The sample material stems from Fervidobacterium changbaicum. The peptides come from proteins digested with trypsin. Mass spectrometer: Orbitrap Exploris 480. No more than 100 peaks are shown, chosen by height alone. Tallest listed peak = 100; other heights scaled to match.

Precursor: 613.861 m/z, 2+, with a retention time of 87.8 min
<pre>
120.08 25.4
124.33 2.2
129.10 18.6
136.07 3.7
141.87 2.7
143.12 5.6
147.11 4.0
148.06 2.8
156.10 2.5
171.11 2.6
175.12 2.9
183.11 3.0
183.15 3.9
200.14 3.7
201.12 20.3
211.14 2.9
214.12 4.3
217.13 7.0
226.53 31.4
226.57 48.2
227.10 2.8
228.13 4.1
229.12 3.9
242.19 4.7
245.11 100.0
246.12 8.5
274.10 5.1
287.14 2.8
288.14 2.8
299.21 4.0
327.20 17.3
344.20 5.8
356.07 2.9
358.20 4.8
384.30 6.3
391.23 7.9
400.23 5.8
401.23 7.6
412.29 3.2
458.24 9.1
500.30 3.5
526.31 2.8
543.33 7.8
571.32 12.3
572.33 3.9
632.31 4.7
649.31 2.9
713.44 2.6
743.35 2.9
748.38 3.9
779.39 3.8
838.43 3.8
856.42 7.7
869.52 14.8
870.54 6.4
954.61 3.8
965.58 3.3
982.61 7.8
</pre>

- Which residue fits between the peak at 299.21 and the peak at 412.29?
  Between the peaks lies a gap of 113.08, matching leucine or isoleucine (L/I), for which the residue mass is 113.08.

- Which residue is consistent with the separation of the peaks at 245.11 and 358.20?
  The interval measures 113.09 and matches leucine or isoleucine (L/I), residue mass 113.08.

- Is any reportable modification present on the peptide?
  No reportable modification.

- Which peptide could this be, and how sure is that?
  - LKGIPFVNLPE | confident

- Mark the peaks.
  Imm-F at 120.08 | y1 at 148.06 | y2-H2O at 227.10 | b2 at 242.19 | y2 at 245.11 | y2 M+1 at 246.12 | b3 at 299.21 | internal-VNL at 327.20 | internal-PFV at 344.20 | y3 at 358.20 | a4 at 384.30 | b4 at 412.29 | internal-PFVN at 458.24 | y5 at 571.32 | y5 M+1 at 572.33 | b8 at 869.52 | a9 at 954.61 | b9-NH3 at 965.58 | b9 at 982.61